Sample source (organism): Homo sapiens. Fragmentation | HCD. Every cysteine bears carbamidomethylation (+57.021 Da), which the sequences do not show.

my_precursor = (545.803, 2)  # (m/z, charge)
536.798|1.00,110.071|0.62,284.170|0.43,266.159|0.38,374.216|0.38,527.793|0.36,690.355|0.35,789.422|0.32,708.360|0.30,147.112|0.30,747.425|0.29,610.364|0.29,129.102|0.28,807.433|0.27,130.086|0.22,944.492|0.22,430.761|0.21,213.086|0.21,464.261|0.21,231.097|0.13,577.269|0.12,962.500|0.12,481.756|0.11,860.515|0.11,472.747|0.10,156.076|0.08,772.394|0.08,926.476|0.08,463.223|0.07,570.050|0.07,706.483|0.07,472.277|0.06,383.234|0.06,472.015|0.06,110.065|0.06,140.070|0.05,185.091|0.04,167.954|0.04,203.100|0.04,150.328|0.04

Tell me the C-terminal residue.
Lysine, i.e. K.

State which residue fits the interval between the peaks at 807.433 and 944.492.
The gap is 137.059, which matches histidine (H), residue mass 137.059.

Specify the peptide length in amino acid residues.
The peptide is 9 residues long.

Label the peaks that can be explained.
mz,ion
147.112,y1
284.170,y2
383.234,y3
610.364,y5
747.425,y6
374.216,y6^2
860.515,y7
430.761,y7^2
231.097,b2
708.360,b6
807.433,b7
944.492,b8
472.747,b8^2
129.102,y1-H2O
130.086,y1-NH3
266.159,y2-H2O
472.277,y8-H2O^2
213.086,b2-H2O
463.223,b4-H2O
577.269,b5-H2O
690.355,b6-H2O
789.422,b7-H2O
926.476,b8-H2O
203.100,a2
536.798,parent-H2O^2
464.261,internal HNLV
110.071,Imm-H

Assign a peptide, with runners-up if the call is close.
1. ETLHNLVHK - high

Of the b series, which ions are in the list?
b2, b6, b7 and b8.